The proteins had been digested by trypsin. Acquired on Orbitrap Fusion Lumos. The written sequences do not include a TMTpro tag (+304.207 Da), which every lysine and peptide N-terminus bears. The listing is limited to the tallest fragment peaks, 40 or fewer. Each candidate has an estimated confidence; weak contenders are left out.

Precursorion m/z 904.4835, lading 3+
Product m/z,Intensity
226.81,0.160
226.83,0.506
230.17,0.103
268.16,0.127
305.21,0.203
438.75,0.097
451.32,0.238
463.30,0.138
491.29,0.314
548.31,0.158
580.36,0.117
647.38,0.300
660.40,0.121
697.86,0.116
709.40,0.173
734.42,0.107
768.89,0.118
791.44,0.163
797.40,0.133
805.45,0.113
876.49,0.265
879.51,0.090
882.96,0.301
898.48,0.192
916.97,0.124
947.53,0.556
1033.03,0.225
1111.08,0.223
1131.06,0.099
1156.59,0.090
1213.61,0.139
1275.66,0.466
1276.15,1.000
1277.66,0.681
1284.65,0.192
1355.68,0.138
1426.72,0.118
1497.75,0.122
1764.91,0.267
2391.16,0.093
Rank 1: none found